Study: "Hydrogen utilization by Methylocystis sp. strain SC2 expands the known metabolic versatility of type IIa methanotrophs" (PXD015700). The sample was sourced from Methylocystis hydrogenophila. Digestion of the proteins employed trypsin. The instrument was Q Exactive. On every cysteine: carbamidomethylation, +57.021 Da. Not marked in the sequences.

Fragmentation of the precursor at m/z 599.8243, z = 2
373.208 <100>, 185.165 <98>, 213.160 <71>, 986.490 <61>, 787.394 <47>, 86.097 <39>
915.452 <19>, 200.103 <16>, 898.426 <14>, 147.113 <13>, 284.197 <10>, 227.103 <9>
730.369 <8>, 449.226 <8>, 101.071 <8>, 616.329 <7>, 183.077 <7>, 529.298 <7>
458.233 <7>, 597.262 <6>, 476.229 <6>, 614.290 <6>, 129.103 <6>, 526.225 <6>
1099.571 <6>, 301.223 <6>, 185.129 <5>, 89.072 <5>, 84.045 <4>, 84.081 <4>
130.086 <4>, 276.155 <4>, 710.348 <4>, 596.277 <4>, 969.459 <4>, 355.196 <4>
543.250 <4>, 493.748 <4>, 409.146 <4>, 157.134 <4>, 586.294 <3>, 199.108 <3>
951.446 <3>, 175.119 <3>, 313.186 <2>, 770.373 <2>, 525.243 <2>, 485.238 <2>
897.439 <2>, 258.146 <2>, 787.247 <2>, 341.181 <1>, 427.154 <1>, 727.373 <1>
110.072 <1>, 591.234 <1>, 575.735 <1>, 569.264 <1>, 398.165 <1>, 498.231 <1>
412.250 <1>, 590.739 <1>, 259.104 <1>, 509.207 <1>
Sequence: VLAQGNSAVPDK (confident, 99%)
Elemental formula: C51H87N15O18; Calculated monoisotopic mass: 1197.6354 Da; Error: -1.1 ppm; Explained intensity: 71%; Bonds covered: 8 of 11; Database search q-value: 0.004; Source protein: Copper resistance protein CopC (F7D13_15345, A0ABX6EKJ9); Residues: 88-99; Precursor neutral mass: 1197.634 Da; Order not fixed by the main ion series: A8-D11
Fragment assignments: 185.165 is a2, 213.160 is b2, 986.490 is y10, 787.394 is y8, 86.097 is imm. L/I, 915.452 is y9, 200.103 is internal AQ, 898.426 is y9-NH3, 147.113 is y1, 284.197 is b3, 730.369 is y7, 449.226 is y9-H2O++, 101.071 is imm. Q, 616.329 is y6, 529.298 is y5, 458.233 is y9++, 129.103 is y1-H2O, 1099.571 is y11, 185.129 is internal LA, 84.045 is imm. Q-NH3, 84.081 is imm. K-NH3, 130.086 is y1-NH3, 969.459 is y10-NH3, 355.196 is internal SAVP, 493.748 is y10++, 157.134 is internal LA-CO, 313.186 is internal LAQ, 770.373 is y8-NH3, 485.238 is y10-NH3++, 897.439 is y9-H2O, 258.146 is internal SAV, 341.181 is y3-H2O, 412.250 is b4, 259.104 is internal GNS